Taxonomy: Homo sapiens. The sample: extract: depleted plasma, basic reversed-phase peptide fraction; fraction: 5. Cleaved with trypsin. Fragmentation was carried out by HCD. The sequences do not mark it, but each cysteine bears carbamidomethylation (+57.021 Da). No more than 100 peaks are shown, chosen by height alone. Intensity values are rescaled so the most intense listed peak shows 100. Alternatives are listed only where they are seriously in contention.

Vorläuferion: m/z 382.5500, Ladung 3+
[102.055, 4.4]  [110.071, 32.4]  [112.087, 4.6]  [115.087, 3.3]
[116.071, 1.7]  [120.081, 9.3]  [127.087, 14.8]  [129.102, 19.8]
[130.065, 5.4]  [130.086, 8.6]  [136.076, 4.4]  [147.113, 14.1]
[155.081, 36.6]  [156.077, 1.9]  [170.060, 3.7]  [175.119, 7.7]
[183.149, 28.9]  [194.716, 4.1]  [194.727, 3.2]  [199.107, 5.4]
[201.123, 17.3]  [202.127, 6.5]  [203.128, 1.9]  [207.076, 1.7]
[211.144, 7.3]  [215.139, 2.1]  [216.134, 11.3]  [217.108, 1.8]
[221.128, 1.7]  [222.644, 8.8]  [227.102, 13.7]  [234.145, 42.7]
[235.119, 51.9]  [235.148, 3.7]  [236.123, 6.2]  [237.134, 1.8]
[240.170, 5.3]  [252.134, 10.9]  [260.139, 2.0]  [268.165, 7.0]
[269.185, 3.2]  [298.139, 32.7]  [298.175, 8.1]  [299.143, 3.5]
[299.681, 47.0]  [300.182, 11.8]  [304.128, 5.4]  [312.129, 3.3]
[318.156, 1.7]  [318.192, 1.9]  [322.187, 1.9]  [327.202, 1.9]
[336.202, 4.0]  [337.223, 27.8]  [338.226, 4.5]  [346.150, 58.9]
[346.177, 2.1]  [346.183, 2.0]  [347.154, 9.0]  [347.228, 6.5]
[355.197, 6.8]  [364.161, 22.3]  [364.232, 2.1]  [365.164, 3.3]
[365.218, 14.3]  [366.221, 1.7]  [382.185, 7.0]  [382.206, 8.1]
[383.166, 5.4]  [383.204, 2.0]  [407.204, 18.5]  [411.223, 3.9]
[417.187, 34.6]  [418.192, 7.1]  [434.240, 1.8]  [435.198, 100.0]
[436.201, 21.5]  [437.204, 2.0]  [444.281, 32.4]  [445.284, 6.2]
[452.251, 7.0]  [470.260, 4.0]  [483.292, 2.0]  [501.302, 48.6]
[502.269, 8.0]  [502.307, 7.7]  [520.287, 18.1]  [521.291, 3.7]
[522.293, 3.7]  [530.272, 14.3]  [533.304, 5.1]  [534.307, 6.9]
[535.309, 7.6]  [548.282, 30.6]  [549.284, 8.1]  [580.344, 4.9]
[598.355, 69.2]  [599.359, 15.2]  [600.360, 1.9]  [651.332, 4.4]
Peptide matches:
- HPEALPGPISK [0.99]
PTMs: none | Share of listed intensity explained: 85% | Bonds covered: 9 of 10 | Organism: Homo sapiens | Stretches of unproven order: H1-P2
Annotation:
435.198,b4
598.355,y6
346.150,b3-H2O
235.119,b2
501.302,y5
299.681,y6++
234.145,y2
155.081,internal-PG
417.187,b4-H2O
298.139,internal-PEA
444.281,y4
110.071,Imm-H
548.282,b5
183.149,internal-LP-CO
364.161,b3
436.201,b4 13C
129.102,y1-H2O
407.204,a4
520.287,a5
201.123,internal-IS
599.359,y6 13C
127.087,internal-PG-CO
365.218,internal-LPGP
530.272,b5-H2O
147.113,y1
227.102,internal-PE
300.182,y6++ 13C
216.134,y2-H2O
252.134,internal-PGP
347.154,b3-H2O 13C
222.644,y4++
130.086,y1-NH3
298.175,internal-PIS
549.284,b5 13C
502.307,y5 13C
211.144,internal-LP
418.192,b4-H2O 13C
268.165,internal-LPG
452.251,internal-PGPIS
355.197,internal-GPIS
347.228,y3
202.127,internal-IS 13C
445.284,y4 13C
236.123,b2 13C
199.107,internal-PE-CO
580.344,y6-H2O
102.055,Imm-E
411.223,internal-PEAL
521.291,a5 13C
235.148,y2 13C
299.143,internal-PEA 13C
365.164,b3 13C
437.204,b4 13C2
483.292,y5-H2O
203.128,internal-IS 13C2
600.360,y6 13C2
217.108,b2-H2O
366.221,internal-LPGP 13C